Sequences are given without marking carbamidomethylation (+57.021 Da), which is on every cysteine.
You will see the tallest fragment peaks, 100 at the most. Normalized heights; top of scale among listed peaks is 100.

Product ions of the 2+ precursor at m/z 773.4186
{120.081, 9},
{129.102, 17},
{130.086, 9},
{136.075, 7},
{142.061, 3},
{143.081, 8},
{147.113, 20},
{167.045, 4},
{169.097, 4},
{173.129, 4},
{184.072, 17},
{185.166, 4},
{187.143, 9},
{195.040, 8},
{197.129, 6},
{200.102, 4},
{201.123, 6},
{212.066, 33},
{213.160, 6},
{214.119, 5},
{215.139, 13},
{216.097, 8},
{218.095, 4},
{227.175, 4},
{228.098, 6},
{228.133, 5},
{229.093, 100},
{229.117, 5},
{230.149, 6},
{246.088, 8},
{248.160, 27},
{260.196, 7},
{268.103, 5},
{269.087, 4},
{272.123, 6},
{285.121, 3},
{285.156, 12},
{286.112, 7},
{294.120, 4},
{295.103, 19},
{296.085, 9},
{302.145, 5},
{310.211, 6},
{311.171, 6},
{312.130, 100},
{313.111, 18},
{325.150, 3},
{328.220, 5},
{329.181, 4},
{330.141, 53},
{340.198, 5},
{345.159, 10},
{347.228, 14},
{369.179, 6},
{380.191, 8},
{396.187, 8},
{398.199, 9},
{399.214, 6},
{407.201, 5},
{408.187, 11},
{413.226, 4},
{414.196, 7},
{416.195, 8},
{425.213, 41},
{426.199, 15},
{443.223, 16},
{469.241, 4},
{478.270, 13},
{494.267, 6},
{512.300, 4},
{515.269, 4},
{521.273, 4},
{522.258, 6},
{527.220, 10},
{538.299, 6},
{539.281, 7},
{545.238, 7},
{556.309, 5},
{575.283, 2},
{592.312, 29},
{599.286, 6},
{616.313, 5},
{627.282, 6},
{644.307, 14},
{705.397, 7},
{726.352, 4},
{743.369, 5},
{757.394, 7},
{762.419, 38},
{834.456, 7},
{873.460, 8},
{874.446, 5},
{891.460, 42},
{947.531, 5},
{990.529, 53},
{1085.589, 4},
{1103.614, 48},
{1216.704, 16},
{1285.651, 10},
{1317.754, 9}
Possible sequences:
  NNTLLVEGINMVTK (confident, 99%)
PTMs: none | Elemental formula: C66H116N18O22S | Calculated monoisotopic mass: 1544.8232 Da | Share of listed intensity explained: 71% | Bonds covered: 12 of 13 | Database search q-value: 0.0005 | Measured neutral mass: 1544.823 Da | Residues whose order the peaks leave open: none
Assignments: 229.093: b2+; 312.130: b3-H2O+; 330.141: b3+; 990.529: y9+; 1103.614: y10+; 891.460: y8+; 425.213: b4-H2O+; 762.419: y7+; 212.066: b2-NH3+; 592.312: y5+; 248.160: y2+; 147.113: y1+; 313.111: b3-NH3+; 129.102: y1-H2O+; 1216.704: y11+; 443.223: b4+; 426.199: b4-NH3+; 347.228: y3+; 478.270: y4+; 215.139: int. TL; 285.156: int. GIN; 345.159: int. NMV; 1317.754: y12+; 187.143: int. TL-CO; 130.086: y1-NH3+; 216.097: int. NT; 416.195: int. GINM; 414.196: int. EGIN; 705.397: y6+; 539.281: b5-NH3+; 311.171: int. NTL-H2O; 201.123: int. VT; 538.299: b5-H2O+; 230.149: y2-H2O+; 213.160: int. LV; 197.129: int. TL-H2O; 556.309: b5+; 302.145: a3+; 228.133: int. IN; 229.117: int. VE; 227.175: int. LL; 173.129: int. VT-CO; 185.166: int. LV-CO; 329.181: int. NTL; 575.283: y5-NH3+

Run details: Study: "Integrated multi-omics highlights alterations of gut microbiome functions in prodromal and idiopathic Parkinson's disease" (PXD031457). Cleaved with trypsin. Acquisition was done on Q Exactive HF.